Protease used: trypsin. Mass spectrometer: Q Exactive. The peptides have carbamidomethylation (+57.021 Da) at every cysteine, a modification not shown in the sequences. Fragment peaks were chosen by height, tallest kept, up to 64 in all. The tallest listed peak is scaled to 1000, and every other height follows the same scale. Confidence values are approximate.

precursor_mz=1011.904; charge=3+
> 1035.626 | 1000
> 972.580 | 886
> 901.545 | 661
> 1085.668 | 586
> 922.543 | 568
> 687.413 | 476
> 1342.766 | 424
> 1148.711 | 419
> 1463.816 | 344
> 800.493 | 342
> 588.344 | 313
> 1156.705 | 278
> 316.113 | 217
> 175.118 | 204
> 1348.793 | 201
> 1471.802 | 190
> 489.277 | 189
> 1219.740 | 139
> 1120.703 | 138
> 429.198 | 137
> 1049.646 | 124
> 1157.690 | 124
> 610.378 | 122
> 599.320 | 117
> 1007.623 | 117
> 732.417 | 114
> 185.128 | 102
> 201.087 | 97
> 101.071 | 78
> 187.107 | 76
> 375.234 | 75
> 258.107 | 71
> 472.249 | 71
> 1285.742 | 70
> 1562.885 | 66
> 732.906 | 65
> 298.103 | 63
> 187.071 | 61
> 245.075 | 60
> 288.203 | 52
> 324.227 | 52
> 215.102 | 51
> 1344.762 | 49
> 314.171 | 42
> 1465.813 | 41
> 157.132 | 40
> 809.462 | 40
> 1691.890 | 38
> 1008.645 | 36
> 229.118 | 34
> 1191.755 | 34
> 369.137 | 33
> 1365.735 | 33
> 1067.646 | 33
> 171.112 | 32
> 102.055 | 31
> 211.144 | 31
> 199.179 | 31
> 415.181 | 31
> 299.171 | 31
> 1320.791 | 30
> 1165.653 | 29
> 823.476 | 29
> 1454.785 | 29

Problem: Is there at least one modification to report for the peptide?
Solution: Modifications to report: none.

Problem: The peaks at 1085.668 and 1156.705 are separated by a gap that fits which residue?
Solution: The observed gap, 71.037, agrees with the residue mass of alanine (A), 71.037.

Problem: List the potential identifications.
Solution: VAQSGRPLLIIAEDVEGEALATLVVNSLR, 99%

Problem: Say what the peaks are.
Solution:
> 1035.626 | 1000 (b10)
> 972.580 | 886 (y9)
> 901.545 | 661 (y8)
> 1085.668 | 586 (y10)
> 922.543 | 568 (b9)
> 687.413 | 476 (y6)
> 1342.766 | 424 (y13)
> 1148.711 | 419 (b11)
> 1463.816 | 344 (b14)
> 800.493 | 342 (y7)
> 588.344 | 313 (y5)
> 1156.705 | 278 (y11)
> 316.113 | 217 (int AED)
> 175.118 | 204 (y1)
> 1348.793 | 201 (b13)
> 1471.802 | 190 (y14)
> 489.277 | 189 (y4)
> 1219.740 | 139 (b12)
> 1120.703 | 138 (?)
> 429.198 | 137 (int IAED)
> 1049.646 | 124 (?)
> 1157.690 | 124 (?)
> 610.378 | 122 (b12^2)
> 599.320 | 117 (b6)
> 1007.623 | 117 (?)
> 732.417 | 114 (b14^2)
> 185.128 | 102 (int IA)
> 201.087 | 97 (int AE)
> 101.071 | 78 (imm Q)
> 187.107 | 76 (int DV-CO)
> 375.234 | 75 (y3)
> 258.107 | 71 (int GEA)
> 472.249 | 71 (y4-NH3)
> 1285.742 | 70 (y12)
> 1562.885 | 66 (b15)
> 732.906 | 65 (?)
> 298.103 | 63 (int AED-H2O)
> 187.071 | 61 (int EG)
> 245.075 | 60 (int ED)
> 288.203 | 52 (y2)
> 324.227 | 52 (int PLL)
> 215.102 | 51 (int DV)
> 1344.762 | 49 (?)
> 314.171 | 42 (int IAE)
> 1465.813 | 41 (?)
> 157.132 | 40 (int IA-CO)
> 809.462 | 40 (b8)
> 1691.890 | 38 (?)
> 1008.645 | 36 (?)
> 229.118 | 34 (int VE)
> 1191.755 | 34 (a12)
> 369.137 | 33 (?)
> 1365.735 | 33 (?)
> 1067.646 | 33 (y10-H2O)
> 171.112 | 32 (b2)
> 102.055 | 31 (imm E)
> 211.144 | 31 (int PL)
> 199.179 | 31 (?)
> 415.181 | 31 (int AEDV)
> 299.171 | 31 (b3)
> 1320.791 | 30 (a13)
> 1165.653 | 29 (?)
> 823.476 | 29 (?)
> 1454.785 | 29 (y14-NH3)